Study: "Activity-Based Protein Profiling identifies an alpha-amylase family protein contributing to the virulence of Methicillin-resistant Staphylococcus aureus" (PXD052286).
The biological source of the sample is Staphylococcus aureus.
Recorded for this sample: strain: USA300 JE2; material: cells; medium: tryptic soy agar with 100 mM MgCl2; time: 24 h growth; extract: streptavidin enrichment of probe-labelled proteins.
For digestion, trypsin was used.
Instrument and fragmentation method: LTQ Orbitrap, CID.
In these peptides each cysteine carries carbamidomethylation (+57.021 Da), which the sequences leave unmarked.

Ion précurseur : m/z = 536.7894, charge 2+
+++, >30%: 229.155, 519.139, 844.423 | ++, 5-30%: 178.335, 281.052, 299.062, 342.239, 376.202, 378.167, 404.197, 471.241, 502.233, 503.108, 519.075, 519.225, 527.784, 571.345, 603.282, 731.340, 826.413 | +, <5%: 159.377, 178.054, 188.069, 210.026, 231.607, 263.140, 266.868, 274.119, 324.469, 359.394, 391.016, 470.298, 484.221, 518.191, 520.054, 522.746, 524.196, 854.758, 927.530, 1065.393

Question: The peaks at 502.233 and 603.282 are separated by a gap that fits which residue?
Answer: The residue mass of threonine (T) is 101.048, which matches the gap of 101.049.

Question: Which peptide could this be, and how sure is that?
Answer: EQMLTQIPL (99%)

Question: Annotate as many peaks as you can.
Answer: 844.423 b7 | 229.155 y2 | 731.340 b6 | 342.239 y3 | 527.784 precursor-H2O(2+) | 571.345 y5 | 826.413 b7-H2O | 502.233 b4 | 603.282 b5 | 470.298 y4 | 484.221 b4-H2O

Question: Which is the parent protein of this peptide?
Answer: 3-oxoacyl-[acyl-carrier-protein] reductase FabG (fabG, P0A0H9), residues 201 to 209.